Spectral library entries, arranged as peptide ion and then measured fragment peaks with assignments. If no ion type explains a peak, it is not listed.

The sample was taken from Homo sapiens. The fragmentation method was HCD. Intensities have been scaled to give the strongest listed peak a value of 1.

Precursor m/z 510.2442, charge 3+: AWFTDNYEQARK
<peaks>
112.087/0.031 imm R-NH3
120.081/1.000 imm F
129.102/0.242 y1-H2O
130.086/0.120 y1-NH3
136.076/0.410 imm Y
147.113/0.189 y1
159.092/0.269 imm W
189.087/0.020 internal TD-CO
217.081/0.088 internal TD
221.128/0.312 internal FT-CO
230.078/0.062 internal DN
230.129/0.603 a2
231.115/0.066 internal FT-H2O
249.123/0.115 internal FT
258.124/0.385 b2
303.213/0.064 y2
331.124/0.055 internal TDN
374.254/0.086 y3
454.733/0.104 y7++
485.285/0.036 y4-NH3
502.310/0.213 y4
503.735/0.032 y8-NH3++
554.261/0.044 y9-NH3++
562.771/0.141 y9++
613.342/0.045 y5-H2O
614.329/0.037 y5-NH3
627.296/0.039 y10-H2O++
631.352/0.309 y5
636.302/0.057 y10++
794.414/0.193 y6
891.425/0.055 y7-NH3
908.457/0.183 y7
1006.458/0.080 y8-NH3
1023.486/0.274 y8
1124.530/0.097 y9
</peaks>
Assignment confidence: 99%